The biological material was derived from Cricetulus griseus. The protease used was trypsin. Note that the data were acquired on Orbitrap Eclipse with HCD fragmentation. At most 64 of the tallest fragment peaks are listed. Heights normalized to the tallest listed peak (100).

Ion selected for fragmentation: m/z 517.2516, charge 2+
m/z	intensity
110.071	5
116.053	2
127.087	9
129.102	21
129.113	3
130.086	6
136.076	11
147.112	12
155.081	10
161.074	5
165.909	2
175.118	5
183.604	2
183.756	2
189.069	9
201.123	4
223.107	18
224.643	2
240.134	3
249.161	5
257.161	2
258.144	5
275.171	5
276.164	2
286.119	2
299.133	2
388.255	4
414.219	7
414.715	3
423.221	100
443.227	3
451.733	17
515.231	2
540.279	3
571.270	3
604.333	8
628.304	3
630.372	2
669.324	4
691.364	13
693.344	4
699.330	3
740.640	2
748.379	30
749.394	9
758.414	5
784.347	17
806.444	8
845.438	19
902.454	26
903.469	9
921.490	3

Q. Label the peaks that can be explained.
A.
- 147.112: y1
- 275.171: y2
- 388.255: y3
- 604.333: y5
- 691.364: y6
- 748.379: y7
- 845.438: y8
- 423.221: y8²⁺
- 902.454: y9
- 451.733: y9²⁺
- 189.069: b2
- 286.119: b3
- 129.102: y1-H2O
- 130.086: y1-NH3
- 257.161: y2-H2O
- 258.144: y2-NH3
- 414.219: y8-H2O²⁺
- 161.074: a2
- 127.087: int GP-CO
- 155.081: int GP
- 299.133: int GPGS
- 571.270: int PGSSEL

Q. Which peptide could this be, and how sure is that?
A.
1) MGPGSSELQK: 0.99

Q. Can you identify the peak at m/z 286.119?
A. The ion observed at m/z 286.119 is b3. It represents the first 3 residues (MGP), charge 1+.

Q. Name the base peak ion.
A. The annotation at m/z 423.221 is y8²⁺, which stands for the last 8 residues (PGSSELQK), charge 2+.

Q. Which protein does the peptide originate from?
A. Fatty acid synthase (Fasn, G3GXD7), residues 1478 to 1487 (not unique: other genes encoding it, 1).

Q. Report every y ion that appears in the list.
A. y1, y2, y3, y5, y6, y7, y8 and y9.